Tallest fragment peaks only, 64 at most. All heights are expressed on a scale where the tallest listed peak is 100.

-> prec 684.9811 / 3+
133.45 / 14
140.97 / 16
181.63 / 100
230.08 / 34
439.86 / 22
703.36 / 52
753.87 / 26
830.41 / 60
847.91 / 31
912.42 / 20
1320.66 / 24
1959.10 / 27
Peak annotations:
230.08  b2
703.36  y13++
753.87  y14++
830.41  y8
847.91  y16++
912.42  y17++
First choice: DNEGMTPLDHLPQGQGSEK, probable
PTMs: none
Formula: C84H133N25O33S
Theoretical neutral mass: 2051.9218 Da
Backbone bonds with an ion: 5 of 18
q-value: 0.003
Precursor neutral mass: 2051.921 Da
Stretches of unproven order: D1-N2, G4-M5, P7-L11, P12-K19

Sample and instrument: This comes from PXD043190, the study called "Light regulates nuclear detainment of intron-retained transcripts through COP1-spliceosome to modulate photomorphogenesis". Sample: Arabidopsis thaliana. Experimental condition: genotype: DCS1 overexpression (YFP tag); treatment: immunoprecipitation bait DCS1 (YFP tag). Digestion: trypsin. MS2 spectra: HCD, acquired on Orbitrap Fusion.